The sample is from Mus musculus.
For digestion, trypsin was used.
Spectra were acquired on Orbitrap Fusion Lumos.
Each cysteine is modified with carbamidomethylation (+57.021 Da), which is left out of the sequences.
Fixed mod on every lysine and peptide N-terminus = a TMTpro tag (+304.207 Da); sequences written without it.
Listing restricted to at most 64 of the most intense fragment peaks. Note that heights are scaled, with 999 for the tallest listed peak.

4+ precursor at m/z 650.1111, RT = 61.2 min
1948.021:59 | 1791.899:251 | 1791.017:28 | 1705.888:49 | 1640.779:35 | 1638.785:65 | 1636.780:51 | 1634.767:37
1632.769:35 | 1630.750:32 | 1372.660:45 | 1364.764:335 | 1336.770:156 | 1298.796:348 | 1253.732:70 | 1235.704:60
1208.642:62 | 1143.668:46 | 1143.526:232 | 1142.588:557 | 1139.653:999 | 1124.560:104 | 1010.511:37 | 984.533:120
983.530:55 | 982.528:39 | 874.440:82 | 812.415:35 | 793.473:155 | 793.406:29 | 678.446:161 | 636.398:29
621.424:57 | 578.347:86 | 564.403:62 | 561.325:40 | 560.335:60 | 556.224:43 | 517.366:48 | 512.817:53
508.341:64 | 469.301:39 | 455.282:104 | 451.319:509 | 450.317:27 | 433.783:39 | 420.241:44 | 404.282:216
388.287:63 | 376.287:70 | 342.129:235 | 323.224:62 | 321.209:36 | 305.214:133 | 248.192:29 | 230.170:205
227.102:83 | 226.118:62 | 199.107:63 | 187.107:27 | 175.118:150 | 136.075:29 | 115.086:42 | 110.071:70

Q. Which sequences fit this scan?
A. KEASDPQPEDVDGGLK - 99%

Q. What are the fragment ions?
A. b(5) 1139.653 | y(1) 451.319 | b(7) 1364.764 | internal-PED 342.129 | y(4) 678.446 | a(7) 1336.770 | y(5) 793.473 | whole tag 305.214 | y(2) 564.403 | y(3) 621.424 | b(4)++ 512.817 | b(10) 1705.888 | internal-PEDVD 556.224 | b(5)-H2O++ 561.325 | b(3)++ 469.301 | b(2)++ 433.783

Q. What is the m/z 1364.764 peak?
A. For m/z 1364.764, the assignment is b(7): the first 7 residues (KEASDPQ), charge 1+.